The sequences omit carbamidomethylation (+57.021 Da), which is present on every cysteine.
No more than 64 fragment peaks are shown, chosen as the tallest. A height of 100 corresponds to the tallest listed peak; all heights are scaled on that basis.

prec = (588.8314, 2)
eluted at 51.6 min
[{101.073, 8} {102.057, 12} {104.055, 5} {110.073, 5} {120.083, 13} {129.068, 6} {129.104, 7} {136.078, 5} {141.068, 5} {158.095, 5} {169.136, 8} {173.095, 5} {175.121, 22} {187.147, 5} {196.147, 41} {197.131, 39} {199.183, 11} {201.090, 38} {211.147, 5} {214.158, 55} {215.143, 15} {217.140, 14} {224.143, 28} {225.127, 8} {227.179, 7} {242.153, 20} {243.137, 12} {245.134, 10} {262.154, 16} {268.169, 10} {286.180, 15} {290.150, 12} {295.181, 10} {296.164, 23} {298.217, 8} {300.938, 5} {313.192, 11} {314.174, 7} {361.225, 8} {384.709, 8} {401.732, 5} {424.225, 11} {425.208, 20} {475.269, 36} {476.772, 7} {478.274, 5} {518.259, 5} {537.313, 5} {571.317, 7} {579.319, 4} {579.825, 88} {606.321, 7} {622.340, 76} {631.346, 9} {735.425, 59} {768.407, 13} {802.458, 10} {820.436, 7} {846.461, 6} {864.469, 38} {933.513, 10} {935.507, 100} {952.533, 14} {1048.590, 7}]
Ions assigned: 175.121 y1+, 262.154 y2+, 361.225 y3+, 475.269 y4+, 622.340 y5+, 735.425 y6+, 864.469 y7+, 935.507 y8+, 1048.590 y9+, 242.153 b2+, 313.192 b3+, 158.095 y1-NH3+, 846.461 y7-H2O+, 224.143 b2-H2O+, 225.127 b2-NH3+, 295.181 b3-H2O+, 296.164 b3-NH3+, 424.225 b4-H2O+, 425.208 b4-NH3+, 537.313 b5-H2O+, 101.073 a1+, 214.158 a2+, 579.825 p-H2O++, 173.095 internal AE-CO, 201.090 internal AE, 215.143 internal EL-CO, 243.137 internal EL, 314.174 internal LAE, 102.057 imm E, 120.083 imm F
Candidate sequences:
1. QLAELFNVSR | 0.99
Elemental formula: C52H85N15O16 | Calculated mass: 1175.6299 Da | Explained intensity: 69% | Cleavages seen: 9 of 9 | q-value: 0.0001 | Neutral mass: 1175.648 Da

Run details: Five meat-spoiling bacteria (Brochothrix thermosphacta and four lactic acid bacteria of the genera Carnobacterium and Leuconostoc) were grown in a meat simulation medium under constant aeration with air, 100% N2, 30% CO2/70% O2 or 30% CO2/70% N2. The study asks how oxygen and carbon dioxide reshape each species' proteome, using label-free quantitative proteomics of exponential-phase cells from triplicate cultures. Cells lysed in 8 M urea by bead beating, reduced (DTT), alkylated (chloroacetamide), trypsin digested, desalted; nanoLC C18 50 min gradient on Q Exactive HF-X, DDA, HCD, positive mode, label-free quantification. Conditions of this sample: material: bacterial cells; medium: meat simulation medium; time: exponential growth phase. The digesting enzyme was trypsin. The mass spectrometer used was Q Exactive HF-X, with HCD as the fragmentation method.